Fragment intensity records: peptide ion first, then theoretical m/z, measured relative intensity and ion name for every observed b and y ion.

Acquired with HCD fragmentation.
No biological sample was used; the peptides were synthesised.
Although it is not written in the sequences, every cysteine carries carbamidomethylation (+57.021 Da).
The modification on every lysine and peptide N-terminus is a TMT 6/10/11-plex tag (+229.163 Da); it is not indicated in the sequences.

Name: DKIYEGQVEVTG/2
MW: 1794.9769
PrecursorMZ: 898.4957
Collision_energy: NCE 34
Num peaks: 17
177.087 8 y_2
276.155 1 y_3
345.197 7 b_1
582.837 13 b_6^2+
646.866 100 b_7^2+
696.400 44 b_8^2+
702.455 4 b_2
760.922 84 b_9^2+
810.456 13 b_10^2+
815.539 4 b_3
860.980 2 b_11^2+
978.602 3 b_4
1107.645 4 b_5
1164.667 3 b_6
1292.725 6 b_7
1391.793 2 b_8
1520.836 2 b_9

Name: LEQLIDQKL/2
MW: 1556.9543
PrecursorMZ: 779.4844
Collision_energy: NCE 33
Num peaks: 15
343.254 33 b_1
472.297 33 b_2
489.360 17 y_2
600.355 36 b_3
617.418 100 y_3
713.440 48 b_4
713.937 64 b_8^2+
732.445 37 y_4
826.524 30 b_5
845.529 27 y_5
941.551 91 b_6
958.613 20 y_6
1069.609 15 b_7
1086.672 22 y_7
1215.715 23 y_8

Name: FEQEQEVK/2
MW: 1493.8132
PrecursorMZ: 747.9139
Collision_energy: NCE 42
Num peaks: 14
376.276 100 y_1
377.239 65 b_1
475.344 50 y_2
506.281 69 b_2
604.387 21 y_3
634.340 32 b_3
732.445 15 y_4
763.382 32 b_4
861.488 10 y_5
891.441 23 b_5
989.547 6 y_6
1020.484 31 b_6
1118.589 6 y_7
1119.552 11 b_7

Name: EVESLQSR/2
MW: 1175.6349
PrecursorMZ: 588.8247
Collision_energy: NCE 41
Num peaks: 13
175.119 69 y_1
262.151 12 y_2
359.213 50 b_1
390.210 6 y_3
458.281 22 b_2
503.294 7 y_4
587.324 54 b_3
590.326 35 y_5
674.356 100 b_4
719.368 16 y_6
787.440 31 b_5
818.437 37 y_7
915.498 9 b_6

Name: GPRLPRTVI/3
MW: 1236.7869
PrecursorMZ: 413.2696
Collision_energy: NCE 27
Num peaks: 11
132.102 57 y_1
231.170 7 y_2
270.676 100 b_3^2+
287.192 17 b_1
293.190 9 y_5^2+
327.218 44 b_4^2+
453.795 11 b_6^2+
488.319 6 y_4
540.346 33 b_3
585.372 76 y_5
698.456 30 y_6